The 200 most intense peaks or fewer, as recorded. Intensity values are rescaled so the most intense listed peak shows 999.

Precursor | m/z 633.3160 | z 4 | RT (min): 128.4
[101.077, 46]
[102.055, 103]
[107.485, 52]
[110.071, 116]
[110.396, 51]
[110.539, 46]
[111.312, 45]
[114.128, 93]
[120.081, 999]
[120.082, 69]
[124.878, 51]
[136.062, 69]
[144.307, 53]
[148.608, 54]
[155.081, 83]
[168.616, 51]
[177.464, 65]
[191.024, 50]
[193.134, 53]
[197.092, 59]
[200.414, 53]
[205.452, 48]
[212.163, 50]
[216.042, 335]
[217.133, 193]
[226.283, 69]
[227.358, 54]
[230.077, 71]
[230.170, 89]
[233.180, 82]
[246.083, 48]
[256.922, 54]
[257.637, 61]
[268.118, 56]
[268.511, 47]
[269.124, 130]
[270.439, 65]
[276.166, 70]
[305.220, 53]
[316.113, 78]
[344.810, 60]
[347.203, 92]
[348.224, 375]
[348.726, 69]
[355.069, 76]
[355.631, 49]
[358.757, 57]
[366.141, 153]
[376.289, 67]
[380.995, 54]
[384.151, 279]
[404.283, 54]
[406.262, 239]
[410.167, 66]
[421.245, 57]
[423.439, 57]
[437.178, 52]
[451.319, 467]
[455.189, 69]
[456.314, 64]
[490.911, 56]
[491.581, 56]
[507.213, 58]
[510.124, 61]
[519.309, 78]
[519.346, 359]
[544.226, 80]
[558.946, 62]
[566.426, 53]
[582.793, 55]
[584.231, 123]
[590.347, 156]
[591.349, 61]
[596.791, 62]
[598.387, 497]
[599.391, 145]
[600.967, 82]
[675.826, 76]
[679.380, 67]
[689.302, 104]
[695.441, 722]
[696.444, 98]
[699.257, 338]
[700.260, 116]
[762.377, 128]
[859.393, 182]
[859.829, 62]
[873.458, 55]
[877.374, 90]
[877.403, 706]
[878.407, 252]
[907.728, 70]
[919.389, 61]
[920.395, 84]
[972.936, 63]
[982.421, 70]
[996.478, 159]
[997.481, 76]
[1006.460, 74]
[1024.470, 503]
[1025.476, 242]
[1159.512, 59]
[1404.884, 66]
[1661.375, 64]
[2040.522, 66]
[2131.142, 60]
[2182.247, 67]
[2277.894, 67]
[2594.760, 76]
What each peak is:
451.319,y1
598.387,y2
695.441,y3
348.224,y3(2+)
1006.460,y14(2+)
406.262,b1
519.346,b2
762.377,b3
877.403,b4
1024.470,b5
859.393,b4-H2O
996.478,a5
155.081,internal PG
230.077,internal ND
269.124,internal PGN
316.113,internal DAE
384.151,internal PGND
455.189,internal PGNDA
584.231,internal PGNDAE
102.055,Imm-E
120.081,Imm-F
216.042,Imm-Y(ph)
348.726,y3(2+) 13C
599.391,y2 13C
696.444,y3 13C
878.407,b4 13C
997.481,a5 13C
1025.476,b5 13C
Leading candidate: [TMTpro]-TLY[Phospho]DFPGNDAEDLPFK[TMTpro] (high)
Modifications: a TMTpro tag on the N-terminus, phosphorylation on Y3 and a TMTpro tag on K16
Formula: C101[13C]14H171N20[15N]4O37P
Precursor mass error: +0.9 ppm
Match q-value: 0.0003
Source protein: Crk-like protein (CRKL, P46109)
Protein positions: 130-145
Organism: Homo sapiens
Precursor neutral mass: 2529.235 Da
Order not fixed by the main ion series: P6-L13

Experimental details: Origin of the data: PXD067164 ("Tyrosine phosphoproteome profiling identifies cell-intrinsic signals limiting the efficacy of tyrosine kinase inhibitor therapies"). Sample species: Homo sapiens. Proteins were cut into peptides with trypsin. Tandem mass spectra were obtained on Orbitrap Exploris 480 by means of HCD fragmentation.